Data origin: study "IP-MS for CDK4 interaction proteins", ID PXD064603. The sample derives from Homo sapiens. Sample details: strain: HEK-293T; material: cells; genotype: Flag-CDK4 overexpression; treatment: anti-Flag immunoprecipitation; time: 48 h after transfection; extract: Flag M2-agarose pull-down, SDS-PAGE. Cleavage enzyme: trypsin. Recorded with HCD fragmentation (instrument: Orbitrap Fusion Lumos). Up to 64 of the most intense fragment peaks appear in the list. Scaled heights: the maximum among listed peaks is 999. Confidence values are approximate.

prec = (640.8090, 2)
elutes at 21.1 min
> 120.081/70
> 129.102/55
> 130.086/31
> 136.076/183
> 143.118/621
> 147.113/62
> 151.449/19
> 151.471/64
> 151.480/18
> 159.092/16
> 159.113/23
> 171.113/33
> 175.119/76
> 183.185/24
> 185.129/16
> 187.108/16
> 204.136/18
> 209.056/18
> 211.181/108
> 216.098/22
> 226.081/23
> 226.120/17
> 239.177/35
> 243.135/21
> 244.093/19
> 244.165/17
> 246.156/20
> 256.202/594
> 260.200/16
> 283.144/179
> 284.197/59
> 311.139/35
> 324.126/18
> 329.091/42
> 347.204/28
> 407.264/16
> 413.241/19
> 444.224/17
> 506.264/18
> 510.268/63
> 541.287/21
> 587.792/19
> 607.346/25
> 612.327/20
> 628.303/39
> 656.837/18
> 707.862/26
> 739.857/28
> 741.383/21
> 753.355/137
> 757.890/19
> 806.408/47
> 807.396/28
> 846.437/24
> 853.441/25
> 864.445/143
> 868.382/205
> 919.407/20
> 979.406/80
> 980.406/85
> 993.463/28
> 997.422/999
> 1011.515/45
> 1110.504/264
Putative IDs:
  (+57.02)-LIEDNEYTAR	0.85
  another sequence or form	0.15
Mods: carbamidomethylation on the N-terminus | Monoisotopic mass: 1279.6044 Da | Error: -0.8 ppm | Explained intensity: 69% | Bond coverage: 8 of 9 | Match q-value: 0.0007 | Residues whose order the peaks leave open: N5-E6
Peak annotations: [(136.076, "immonium Y"), (143.118, "a1"), (171.113, "b1"), (175.119, "y1"), (216.098, "internal-NE-CO"), (226.081, "internal-NE-H2O"), (243.135, "internal-IE"), (244.093, "internal-NE"), (246.156, "y2"), (256.202, "a2"), (284.197, "b2"), (347.204, "y3"), (413.241, "b3"), (510.268, "y4"), (753.355, "y6"), (868.382, "y7"), (979.406, "y8-H2O"), (980.406, "y8-NH3"), (997.422, "y8"), (1110.504, "y9")]